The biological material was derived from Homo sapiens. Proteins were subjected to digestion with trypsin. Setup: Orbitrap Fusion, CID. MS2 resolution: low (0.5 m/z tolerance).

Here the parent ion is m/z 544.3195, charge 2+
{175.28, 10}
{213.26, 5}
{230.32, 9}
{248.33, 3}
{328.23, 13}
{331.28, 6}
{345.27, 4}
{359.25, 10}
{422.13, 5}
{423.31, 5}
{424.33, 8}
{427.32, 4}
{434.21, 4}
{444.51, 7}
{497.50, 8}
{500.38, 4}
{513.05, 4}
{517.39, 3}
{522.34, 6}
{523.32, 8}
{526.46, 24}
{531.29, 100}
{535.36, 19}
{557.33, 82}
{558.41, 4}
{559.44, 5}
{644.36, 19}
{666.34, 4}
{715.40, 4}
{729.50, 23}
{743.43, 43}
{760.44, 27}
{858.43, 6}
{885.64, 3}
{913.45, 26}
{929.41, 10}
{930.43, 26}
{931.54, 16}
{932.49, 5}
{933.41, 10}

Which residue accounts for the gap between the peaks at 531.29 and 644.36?
The match is leucine or isoleucine (L/I): gap 113.07, residue mass 113.08.

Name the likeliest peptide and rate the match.
#1 [TMT6plex]-EGDIVK[Acetyl]R, 0.99

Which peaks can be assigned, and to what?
{"b3": 531.29, "y4": 557.33, "b5": 743.43, "b6": 913.45, "y6": 729.50, "b4": 644.36, "p-18^2+": 535.36, "y2-17": 328.23, "y1": 175.28, "b1": 359.25, "a1": 331.28, "y4 isotope": 558.41, "y3-17": 427.32, "a5": 715.40, "y2": 345.27, "a6": 885.64}

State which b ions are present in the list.
b1, b3, b4, b5 and b6.

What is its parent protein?
ATP synthase F(1) complex subunit alpha, mitochondrial (ATP5F1A, P25705), residues 127 to 133.

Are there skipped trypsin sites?
The peptide contains none.

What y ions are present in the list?
y1, y2, y4 and y6.